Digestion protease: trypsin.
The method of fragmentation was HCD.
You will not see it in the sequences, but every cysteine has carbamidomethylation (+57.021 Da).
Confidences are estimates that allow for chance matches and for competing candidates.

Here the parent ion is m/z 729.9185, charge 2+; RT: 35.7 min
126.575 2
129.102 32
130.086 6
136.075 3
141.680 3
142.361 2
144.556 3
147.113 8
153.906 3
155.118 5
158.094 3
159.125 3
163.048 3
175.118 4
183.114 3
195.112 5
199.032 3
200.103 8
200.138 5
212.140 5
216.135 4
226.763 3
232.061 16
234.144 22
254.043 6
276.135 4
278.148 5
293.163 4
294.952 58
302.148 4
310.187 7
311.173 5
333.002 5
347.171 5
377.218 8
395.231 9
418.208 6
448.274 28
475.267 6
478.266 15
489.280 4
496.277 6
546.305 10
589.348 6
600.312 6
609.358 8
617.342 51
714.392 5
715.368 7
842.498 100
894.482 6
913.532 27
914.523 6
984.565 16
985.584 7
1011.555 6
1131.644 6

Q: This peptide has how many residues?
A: A total of 14 residues.

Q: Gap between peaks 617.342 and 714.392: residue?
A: The gap amounts to 97.050; the matching residue is proline (P) at residue mass 97.053.

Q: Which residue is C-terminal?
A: It is lysine (K).

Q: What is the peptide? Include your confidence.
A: KAQFAAPPTVTISK
Estimated probability: 0.99

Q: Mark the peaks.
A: y1-18 = 129.102; y1-17 = 130.086; y1 = 147.113; b2-17 = 183.114; int. PP = 195.112; int. AQ = 200.103; b2 = 200.138; y2-18 = 216.135; y2 = 234.144; int. QF = 276.135; b3-18 = 310.187; b3-17 = 311.173; int. AQF = 347.171; int. PPTV = 395.231; int. AQFA = 418.208; y4 = 448.274; b4 = 475.267; int. PPTVT = 496.277; b5 = 546.305; a6 = 589.348; b6-17 = 600.312; int. PPTVTI = 609.358; b6 = 617.342; b7 = 714.392; y8 = 842.498; b9-18 = 894.482; y9 = 913.532; y10 = 984.565; b10 = 1011.555; y11 = 1131.644